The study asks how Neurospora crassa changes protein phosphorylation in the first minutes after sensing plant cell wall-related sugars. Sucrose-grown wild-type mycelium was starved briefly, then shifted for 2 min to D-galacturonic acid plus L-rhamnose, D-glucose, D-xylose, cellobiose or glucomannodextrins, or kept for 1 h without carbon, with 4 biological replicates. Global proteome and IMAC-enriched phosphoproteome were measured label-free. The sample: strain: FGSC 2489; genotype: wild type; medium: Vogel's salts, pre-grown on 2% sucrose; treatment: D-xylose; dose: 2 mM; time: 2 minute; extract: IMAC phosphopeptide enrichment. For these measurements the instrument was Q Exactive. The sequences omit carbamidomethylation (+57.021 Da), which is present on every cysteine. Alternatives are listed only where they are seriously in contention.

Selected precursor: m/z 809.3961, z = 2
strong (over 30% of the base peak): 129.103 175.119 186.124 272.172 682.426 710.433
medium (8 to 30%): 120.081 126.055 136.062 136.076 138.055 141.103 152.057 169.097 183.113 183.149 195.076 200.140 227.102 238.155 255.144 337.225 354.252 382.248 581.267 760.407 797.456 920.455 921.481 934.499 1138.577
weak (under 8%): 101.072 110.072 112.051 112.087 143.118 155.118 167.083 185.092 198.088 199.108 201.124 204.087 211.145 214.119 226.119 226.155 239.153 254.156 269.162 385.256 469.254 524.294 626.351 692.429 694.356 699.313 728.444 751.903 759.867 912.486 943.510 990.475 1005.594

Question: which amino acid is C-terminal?
Arginine (R).

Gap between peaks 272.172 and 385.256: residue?
The two peaks differ by 113.084; this matches leucine or isoleucine (L/I), residue mass 113.084.

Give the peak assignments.
  682.426 y(6)+
  272.172 y(2)+
  175.119 y(1)+
  1138.577 y(10)+
  200.140 b(2)+
  382.248 b(4)-H3PO4+
  183.113 b(2)-NH3+
  760.407 p-H3PO4++
  255.144 y(2)-NH3+
  797.456 y(7)+
  912.486 y(8)+
  112.087 imm R-NH3
  269.162 b(3)-H3PO4+
  385.256 y(3)+

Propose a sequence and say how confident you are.
KAS[Phospho]LPEDDPTVIPR
Assignment confidence: 0.99

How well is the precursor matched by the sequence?
The deviation from the calculated m/z of 809.3978 is -2.1 ppm.

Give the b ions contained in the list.
b2.

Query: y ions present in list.
y1, y2, y3, y6, y7, y8 and y10.

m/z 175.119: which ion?
Peak at m/z 175.119, assigned y(1)+: the last residue (R), charge 1+.